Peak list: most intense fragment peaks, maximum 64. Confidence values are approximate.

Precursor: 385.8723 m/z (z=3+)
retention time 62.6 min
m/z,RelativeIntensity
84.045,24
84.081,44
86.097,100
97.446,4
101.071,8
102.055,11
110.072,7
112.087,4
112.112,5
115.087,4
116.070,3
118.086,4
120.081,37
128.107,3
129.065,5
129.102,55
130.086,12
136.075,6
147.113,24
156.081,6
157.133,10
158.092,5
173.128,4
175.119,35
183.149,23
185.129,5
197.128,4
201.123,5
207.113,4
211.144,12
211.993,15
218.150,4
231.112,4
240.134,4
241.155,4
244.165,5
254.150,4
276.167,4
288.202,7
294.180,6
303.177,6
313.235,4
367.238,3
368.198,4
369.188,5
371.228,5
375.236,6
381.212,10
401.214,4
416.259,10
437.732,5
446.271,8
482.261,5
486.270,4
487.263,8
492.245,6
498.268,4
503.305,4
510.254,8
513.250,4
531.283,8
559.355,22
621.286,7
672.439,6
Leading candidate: LKEFQESFK
Match probability: 0.99
Close rivals: none
Mods: none | Molecular formula: C54H82N12O16 | Theoretical neutral mass: 1154.5972 Da | Bond coverage: 5 of 8 | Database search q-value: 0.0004 | Measured neutral mass: 1154.595 Da
Peak identities: imm E-H2O at 84.045 | imm K-NH3 at 84.081 | imm L/I at 86.097 | imm Q at 101.071 | imm E at 102.055 | imm F at 120.081 | y1-H2O at 129.102 | y1-NH3 at 130.086 | y1 at 147.113 | y2 at 294.180 | b3 at 371.228 | y3 at 381.212 | y4-H2O at 492.245 | y4 at 510.254 | y8-NH3++ at 513.250 | y5-NH3 at 621.286

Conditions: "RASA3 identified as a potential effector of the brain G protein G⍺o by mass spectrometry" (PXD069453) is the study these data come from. Organism(s): Mus musculus. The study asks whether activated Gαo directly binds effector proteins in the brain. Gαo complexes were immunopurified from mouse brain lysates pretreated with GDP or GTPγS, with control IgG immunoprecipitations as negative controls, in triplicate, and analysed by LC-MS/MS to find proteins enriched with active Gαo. Protein digestion was performed with trypsin. Measured on Q Exactive Plus (HCD).